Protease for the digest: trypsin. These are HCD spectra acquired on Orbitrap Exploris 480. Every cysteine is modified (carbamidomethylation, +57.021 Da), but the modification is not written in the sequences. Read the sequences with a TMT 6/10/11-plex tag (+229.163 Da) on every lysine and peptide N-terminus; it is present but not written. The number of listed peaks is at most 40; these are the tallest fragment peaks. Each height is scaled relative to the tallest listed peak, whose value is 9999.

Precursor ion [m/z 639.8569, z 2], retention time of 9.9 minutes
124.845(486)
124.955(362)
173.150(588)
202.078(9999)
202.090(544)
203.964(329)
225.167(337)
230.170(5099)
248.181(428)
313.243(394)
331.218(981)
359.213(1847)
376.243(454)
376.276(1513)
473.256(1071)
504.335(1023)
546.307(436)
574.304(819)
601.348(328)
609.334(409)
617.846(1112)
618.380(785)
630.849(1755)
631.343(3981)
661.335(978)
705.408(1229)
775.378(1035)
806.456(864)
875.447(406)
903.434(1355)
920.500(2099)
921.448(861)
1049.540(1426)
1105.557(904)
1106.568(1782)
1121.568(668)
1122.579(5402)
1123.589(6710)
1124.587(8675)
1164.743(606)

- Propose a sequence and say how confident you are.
  ENTSNQK (0.99)

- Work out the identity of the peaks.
  cleaved tag (230.170); a1 (331.218); b1 (359.213); y1 (376.276); b2 (473.256); y2 (504.335); a3 (546.307); b3 (574.304); y3-NH3 (601.348); y3 (618.380); prec-H2O(2+) (630.849); prec-NH3(2+) (631.343); b4 (661.335); y4 (705.408); b5 (775.378); y5 (806.456); a6 (875.447); b6 (903.434); y6 (920.500)

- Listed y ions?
  y1, y2, y3, y4, y5 and y6.

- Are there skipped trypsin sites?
  It has none.

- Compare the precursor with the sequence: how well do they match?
  The deviation from the calculated m/z of 639.8563 is +0.9 ppm.